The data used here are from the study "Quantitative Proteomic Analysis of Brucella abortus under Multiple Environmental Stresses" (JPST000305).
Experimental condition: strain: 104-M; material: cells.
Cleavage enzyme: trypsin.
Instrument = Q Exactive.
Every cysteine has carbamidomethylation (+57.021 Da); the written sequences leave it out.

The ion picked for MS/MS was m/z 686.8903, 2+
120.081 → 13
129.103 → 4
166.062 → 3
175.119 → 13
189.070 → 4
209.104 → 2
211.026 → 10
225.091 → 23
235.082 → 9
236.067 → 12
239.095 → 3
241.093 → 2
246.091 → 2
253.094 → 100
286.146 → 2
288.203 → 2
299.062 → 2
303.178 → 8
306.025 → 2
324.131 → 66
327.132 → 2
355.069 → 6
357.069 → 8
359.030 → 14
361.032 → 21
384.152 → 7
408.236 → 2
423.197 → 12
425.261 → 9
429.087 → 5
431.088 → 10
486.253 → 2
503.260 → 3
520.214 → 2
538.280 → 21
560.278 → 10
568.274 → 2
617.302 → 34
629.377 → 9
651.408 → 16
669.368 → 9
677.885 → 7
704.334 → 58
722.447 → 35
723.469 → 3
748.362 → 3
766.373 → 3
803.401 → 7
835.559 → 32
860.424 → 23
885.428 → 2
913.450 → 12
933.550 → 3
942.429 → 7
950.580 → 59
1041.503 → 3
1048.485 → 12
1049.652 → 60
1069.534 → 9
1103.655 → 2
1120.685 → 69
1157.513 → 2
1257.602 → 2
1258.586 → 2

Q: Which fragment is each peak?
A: b2 at 253.094, y10 at 1120.685, b3 at 324.131, y9 at 1049.652, y8 at 950.580, b7-18 at 704.334, y7 at 835.559, y1 at 175.119, b4 at 423.197, y11^2 at 629.377, y3 at 425.261, b2-18 at 235.082, p-18^2 at 677.885, y8-17 at 933.550, y10-17 at 1103.655, internal-HA at 209.104, y2 at 288.203, b5-18 at 520.214, y3-17 at 408.236

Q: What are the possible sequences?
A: DHAVDIALLHLR, probability 0.99
Likely also present: ALGPNDPTFVGMGVSGGAEGAR [z=3] - y3 at 303.178, y5 at 503.260, y6 at 560.278, b6 at 568.274, y7 at 617.302, b8 at 766.373, y9 at 803.401, y10 at 860.424, y12 at 1048.485, b11 at 1069.534, b13 at 1257.602